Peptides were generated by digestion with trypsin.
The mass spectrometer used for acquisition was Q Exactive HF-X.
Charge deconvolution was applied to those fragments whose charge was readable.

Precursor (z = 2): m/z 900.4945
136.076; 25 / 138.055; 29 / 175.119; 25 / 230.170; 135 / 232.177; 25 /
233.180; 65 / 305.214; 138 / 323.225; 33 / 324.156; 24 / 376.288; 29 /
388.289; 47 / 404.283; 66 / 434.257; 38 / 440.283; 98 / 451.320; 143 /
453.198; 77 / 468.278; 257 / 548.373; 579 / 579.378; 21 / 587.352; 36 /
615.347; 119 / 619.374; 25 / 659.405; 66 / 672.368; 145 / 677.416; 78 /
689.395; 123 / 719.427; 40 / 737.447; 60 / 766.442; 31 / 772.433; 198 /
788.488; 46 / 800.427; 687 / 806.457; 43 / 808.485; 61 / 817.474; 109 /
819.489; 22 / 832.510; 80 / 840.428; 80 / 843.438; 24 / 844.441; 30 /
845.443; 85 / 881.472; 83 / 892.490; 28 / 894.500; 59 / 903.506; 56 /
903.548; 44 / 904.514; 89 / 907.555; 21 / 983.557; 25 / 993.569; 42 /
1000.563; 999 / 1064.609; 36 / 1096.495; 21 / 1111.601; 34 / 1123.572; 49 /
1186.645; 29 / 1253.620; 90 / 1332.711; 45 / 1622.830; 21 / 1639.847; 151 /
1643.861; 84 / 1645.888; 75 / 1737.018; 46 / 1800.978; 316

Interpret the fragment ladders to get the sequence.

The precursor's neutral mass is 1798.974 Da, given m/z 900.4945 and charge 2+.

y ladder, read from the C-terminal end, beginning with water plus a proton (19.018):
y1 451.320: +432.302 = K(+304.21)
y2 548.373: +97.053 = P
y3 677.416: +129.043 = E
y4 806.457: +129.041 = E
y5 903.506: +97.049 = P
y6 1000.563: +97.057 = P
y 1332.711: +332.148 = an unread stretch
Gap between the last y ion and the whole peptide (MH+): 467.27 = Y with the terminal +304.21

b series | from N-terminus | start H+ (1.007):
b1 468.278: +467.271 = Y with the terminal +304.21
b2 615.347: +147.069 = F
b3 672.368: +57.021 = G
b4 800.427: +128.059 = Q
b 1123.572: +323.145 = a gap that may be H + W (this step gives no order)
What remains between the final b ion and the whole peptide (MH+, less water)? 658.40 = an unread stretch

With a calculated mass of 1798.975 Da, (tmtpro)-YFGQPPEEPK(tmtpro) is the matched peptide.

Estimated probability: 0.99
Peak annotations: 136.076 = immonium Y, 305.214 = intact tag, 324.156 = internal PPE, 440.283 = a1, 451.320 = y1, 453.198 = internal PPEE, 468.278 = b1, 548.373 = y2, 587.352 = a2, 615.347 = b2, 659.405 = y3-18, 672.368 = b3, 677.416 = y3, 772.433 = a4, 800.427 = b4, 806.457 = y4, 903.506 = y5, 1000.563 = y6, 1111.601 = y7-17, 1123.572 = b7, 1332.711 = y9